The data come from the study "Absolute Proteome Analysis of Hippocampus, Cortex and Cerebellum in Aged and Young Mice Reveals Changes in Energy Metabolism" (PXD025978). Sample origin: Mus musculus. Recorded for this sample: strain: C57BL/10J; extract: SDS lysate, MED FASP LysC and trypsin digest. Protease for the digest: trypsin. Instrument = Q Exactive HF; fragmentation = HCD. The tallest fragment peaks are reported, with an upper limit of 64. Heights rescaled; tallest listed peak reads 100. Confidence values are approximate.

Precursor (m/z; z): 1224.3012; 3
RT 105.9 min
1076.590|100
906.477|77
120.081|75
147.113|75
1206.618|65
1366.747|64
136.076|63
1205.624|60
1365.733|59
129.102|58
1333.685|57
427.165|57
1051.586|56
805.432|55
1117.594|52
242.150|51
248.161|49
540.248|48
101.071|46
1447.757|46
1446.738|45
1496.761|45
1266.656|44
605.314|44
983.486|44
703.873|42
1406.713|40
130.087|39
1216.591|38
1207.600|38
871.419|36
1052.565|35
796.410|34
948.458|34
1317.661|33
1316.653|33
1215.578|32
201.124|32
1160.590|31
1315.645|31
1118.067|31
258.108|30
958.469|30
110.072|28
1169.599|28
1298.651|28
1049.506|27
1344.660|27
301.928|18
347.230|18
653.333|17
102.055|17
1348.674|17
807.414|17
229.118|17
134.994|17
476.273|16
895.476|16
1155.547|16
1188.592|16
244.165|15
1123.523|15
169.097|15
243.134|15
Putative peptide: (pyro)-QITVEELVRSQVMDEATALQLQEGLTSIEEVTK
ID confidence: 0.99
Mods: cyclisation to pyroglutamate on the N-terminus
Elemental formula: C157H264N40O58S
Monoisotopic mass: 3669.8659 Da
Matched intensity: 59%
Backbone bonds with an ion: 16 of 32
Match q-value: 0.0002
From protein: Plectin (Plec, Q9QXS1)
Taxon: Mus musculus
Neutral mass: 3669.882 Da
Residues the ladder does not order: Q1-L7, S10-Q11, D14-L21, G24-L25, S27-I28
What each peak is: Imm-Q at 101.071, Imm-E at 102.055, y1-H2O at 129.102, y1-NH3 at 130.087, y1 at 147.113, int. TV at 201.124, int. VE at 229.118, int. LQ at 242.150, int. EL at 243.134, y2 at 248.161, int. QE at 258.108, y3 at 347.230, y4 at 476.273, y5 at 605.314, b7 at 796.410, y7 at 805.432, b8 at 895.476, y8 at 906.477, b17-NH3++ at 948.458, b18-H2O++ at 983.486, b9 at 1051.586, y10 at 1076.590, b21-H2O++ at 1160.590, b21++ at 1169.599, y11-NH3 at 1188.592, y11 at 1205.624, y11 isotope at 1206.618, b11 at 1266.656, y12-NH3 at 1316.653, b24-H2O++ at 1317.661, y12 at 1333.685, b12 at 1365.733, b12 isotope at 1366.747, b13 at 1496.761